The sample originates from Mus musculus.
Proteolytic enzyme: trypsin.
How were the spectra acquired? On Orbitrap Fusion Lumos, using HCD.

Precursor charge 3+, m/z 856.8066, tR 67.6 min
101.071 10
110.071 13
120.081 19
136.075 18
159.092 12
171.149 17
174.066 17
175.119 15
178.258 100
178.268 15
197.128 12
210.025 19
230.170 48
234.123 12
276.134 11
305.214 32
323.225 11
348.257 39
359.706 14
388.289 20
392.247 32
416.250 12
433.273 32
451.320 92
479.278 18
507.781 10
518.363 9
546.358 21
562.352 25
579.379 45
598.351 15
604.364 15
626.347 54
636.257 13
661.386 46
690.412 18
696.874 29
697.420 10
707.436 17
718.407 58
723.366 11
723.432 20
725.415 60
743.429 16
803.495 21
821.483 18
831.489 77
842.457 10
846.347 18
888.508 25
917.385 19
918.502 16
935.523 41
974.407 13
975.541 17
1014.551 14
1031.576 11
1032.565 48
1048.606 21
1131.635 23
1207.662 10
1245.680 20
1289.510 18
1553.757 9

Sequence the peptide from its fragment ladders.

With m/z 856.8066 and charge 3+, the precursor has a neutral mass of 2567.398 Da.

Series: y; read from: C-terminus; start: water plus a proton (19.018):
y1 451.320: +432.302 = K(+304.21)
y2 579.379: +128.059 = Q
y3 707.436: +128.057 = Q
y4 821.483: +114.047 = N
y5 935.523: +114.040 = N
y6 1048.606: +113.083 = L/I
MH+ - last y ion: 1519.80 = a gap, not read here

Series: b; read from: N-terminus; start: a proton (1.007):
b1 433.273: +432.266 = Q with the terminal +304.21
b2 546.358: +113.085 = L/I
b3 661.386: +115.028 = D
b4 718.407: +57.021 = G
b5 831.489: +113.082 = L/I
b6 888.508: +57.019 = G
b7 975.541: +87.033 = S
b8 1032.565: +57.024 = G
b9 1131.635: +99.070 = V
b10 1245.680: +114.045 = N

Joining the ladders at b 1245.680 and y 1048.606: 275.13 = perhaps F + Q (order unknown)

Result: [+304.2071]-QLDGLGSGVN(275.13 Da)LNNQQK[+304.2071], incomplete where a mass is shown. Leu and Ile weigh the same, so both are written L.

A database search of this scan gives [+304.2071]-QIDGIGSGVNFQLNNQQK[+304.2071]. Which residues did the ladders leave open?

FQ weighs 275.127, for the gap of 275.13.
Its calculated mass is 2567.395 Da, and the precursor gives 2567.398.

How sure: 0.99
Fragment matches:
- 101.071: imm. Q
- 120.081: imm. F
- 276.134: int(FQ)
- 305.214: tag ion
- 433.273: b1
- 451.320: y1
- 518.363: a2
- 546.358: b2
- 562.352: y2-NH3
- 579.379: y2
- 661.386: b3
- 690.412: y3-NH3
- 707.436: y3
- 718.407: b4
- 803.495: a5
- 821.483: y4
- 831.489: b5
- 888.508: b6
- 918.502: y5-NH3
- 935.523: y5
- 975.541: b7
- 1014.551: b8-H2O
- 1031.576: y6-NH3
- 1032.565: b8
- 1048.606: y6
- 1131.635: b9
- 1245.680: b10